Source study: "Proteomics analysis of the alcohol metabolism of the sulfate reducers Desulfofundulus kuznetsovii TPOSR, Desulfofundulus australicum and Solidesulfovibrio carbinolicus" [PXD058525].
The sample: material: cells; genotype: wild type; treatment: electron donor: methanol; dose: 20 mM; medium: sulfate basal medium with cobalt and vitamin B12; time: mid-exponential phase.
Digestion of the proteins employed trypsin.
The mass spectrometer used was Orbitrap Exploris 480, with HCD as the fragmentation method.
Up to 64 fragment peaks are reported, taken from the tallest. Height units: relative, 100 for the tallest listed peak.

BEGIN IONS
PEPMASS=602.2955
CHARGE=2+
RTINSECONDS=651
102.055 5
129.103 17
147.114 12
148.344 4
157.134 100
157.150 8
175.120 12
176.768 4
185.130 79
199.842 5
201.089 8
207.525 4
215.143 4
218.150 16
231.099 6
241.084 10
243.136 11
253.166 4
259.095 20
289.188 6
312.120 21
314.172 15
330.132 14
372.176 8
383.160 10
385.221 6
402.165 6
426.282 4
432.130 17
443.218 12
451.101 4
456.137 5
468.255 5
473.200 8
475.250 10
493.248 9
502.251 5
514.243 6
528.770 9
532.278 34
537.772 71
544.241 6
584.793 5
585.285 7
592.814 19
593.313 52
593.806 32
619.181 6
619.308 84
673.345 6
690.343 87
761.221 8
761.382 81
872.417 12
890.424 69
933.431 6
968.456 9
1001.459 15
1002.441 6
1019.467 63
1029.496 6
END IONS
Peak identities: y1 +K 147.114, y2 +A 218.150, y3 +A 289.188, y5 +GE 475.250, y6 +G 532.278, y7 +S 619.308, y8 +A 690.343, y9 +A 761.382, y10 +E 890.424, y11 +E 1019.467, b2 +AL 185.130, b3 +E 314.172, b4 +E 443.218, b6 +AA 585.285, y1-H2O 129.103, y10-H2O 872.417, y11-H2O 1001.459, y11-NH3 1002.441, a2 157.134, int EA 201.089, int EE-CO 231.099, int EE-H2O 241.084, int LE 243.136, int EE 259.095, int EEA-H2O 312.120, int EEA 330.132, int LEE 372.176, E immonium 102.055
Possible identities:
  ALEEAASGGEAAK (90%)
Modified residues: none; Molecular formula: C49H82N14O21; Theoretical neutral mass: 1202.5779 Da; Precursor error: -1.2 ppm; Explained intensity: 69%; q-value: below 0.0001; Protein: Peptide ABC transporter permease (C3Y92_09445, A0A4P6HJP4); Residues whose order the peaks leave open: A1-L2, G9-E10